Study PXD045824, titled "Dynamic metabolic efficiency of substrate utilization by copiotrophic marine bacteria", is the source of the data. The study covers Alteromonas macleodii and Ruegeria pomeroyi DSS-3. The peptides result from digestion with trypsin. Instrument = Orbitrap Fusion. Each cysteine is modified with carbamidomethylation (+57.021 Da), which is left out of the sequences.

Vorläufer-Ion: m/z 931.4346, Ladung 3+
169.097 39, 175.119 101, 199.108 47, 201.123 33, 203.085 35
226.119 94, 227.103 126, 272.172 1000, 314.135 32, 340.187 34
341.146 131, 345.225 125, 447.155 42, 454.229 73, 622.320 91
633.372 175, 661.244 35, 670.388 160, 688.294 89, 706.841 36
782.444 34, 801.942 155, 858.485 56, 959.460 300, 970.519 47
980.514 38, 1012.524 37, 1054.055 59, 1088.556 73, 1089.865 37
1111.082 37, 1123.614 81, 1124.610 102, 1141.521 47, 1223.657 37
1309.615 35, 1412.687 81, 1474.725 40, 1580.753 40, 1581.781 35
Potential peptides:
1. MAEDVDVFTGFPAPENLPQFEADPR: 90%
Elemental formula: C125H182N30O41S
Calculated mass: 2791.2799 Da
Share of listed intensity explained: 60%
Backbone bonds with an ion: 7 of 24
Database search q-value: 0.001
Source protein: Peptide/opine/nickel uptake family ABC transporter, periplasmic substrate-binding protein (SPO0101, Q5LWP6)
Cleavage: one end was not made by the enzyme
Stretches of unproven order: M1-A2, E3-D4, V5-D6, V7-A13, P14-L17, P18-D23
Annotation: 175.12: y1 | 272.17: y2 | 959.46: y8 | 1412.69: y12 | 706.84: y12(2+) | 203.09: b2 | 447.16: b4 | 661.24: b6 | 169.10: internal PA | 199.11: internal PE-CO | 226.12: internal PQ | 227.10: internal PE | 341.15: internal PEN | 454.23: internal PENL | 622.32: internal PAPENL | 688.29: internal PQFEAD